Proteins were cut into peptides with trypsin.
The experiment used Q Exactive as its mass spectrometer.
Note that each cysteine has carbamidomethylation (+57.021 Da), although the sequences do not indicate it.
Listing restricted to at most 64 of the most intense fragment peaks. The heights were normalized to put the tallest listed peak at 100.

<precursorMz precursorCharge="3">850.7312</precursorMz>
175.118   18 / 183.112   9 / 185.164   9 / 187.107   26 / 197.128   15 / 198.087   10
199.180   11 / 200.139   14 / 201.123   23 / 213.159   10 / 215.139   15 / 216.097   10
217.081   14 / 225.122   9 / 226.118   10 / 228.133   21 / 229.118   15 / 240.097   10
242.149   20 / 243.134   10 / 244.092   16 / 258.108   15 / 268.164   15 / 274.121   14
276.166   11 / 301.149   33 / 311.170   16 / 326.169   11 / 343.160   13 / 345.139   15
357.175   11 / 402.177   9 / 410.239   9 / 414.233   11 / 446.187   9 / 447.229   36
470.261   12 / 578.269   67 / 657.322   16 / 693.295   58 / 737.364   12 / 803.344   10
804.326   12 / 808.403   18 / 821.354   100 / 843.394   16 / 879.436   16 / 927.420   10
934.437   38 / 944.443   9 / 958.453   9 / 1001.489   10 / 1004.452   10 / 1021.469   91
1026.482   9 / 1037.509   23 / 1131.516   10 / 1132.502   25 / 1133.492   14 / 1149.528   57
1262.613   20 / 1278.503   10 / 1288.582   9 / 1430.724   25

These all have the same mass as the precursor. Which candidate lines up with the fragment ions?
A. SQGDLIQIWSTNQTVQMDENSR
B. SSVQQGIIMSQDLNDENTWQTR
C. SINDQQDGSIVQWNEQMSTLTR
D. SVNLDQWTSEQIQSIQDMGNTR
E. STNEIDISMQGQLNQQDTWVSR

D
How many b and y ions does each candidate match? 2 for A, 3 for B, 3 for C, 17 for D and 1 for E.

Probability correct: 99%
Labelled peaks:
y_1: 175.118
int SI-18: 183.112
b_2: 187.107
int QS-18: 198.087
int NL-28: 200.139
int SI: 201.123
int QS: 216.097
int SE: 217.081
int NL: 228.133
int LD: 229.118
int EQ-18: 240.097
int QI: 242.149
int DQ: 244.092
int EQ: 258.108
y_2: 276.166
b_3: 301.149
int NLD: 343.160
int SEQ: 345.139
int LDQ: 357.175
y_7-18^2: 402.177
b_4: 414.233
int TSEQ: 446.187
y_4: 447.229
y_5: 578.269
b_6: 657.322
y_6: 693.295
y_7-18: 803.344
y_7-17: 804.326
y_7: 821.354
b_7: 843.394
b_8-17: 927.420
y_8: 934.437
b_8: 944.443
y_9-17: 1004.452
y_9: 1021.469
y_10-18: 1131.516
y_10-17: 1132.502
y_10: 1149.528
y_11: 1262.613
b_11: 1288.582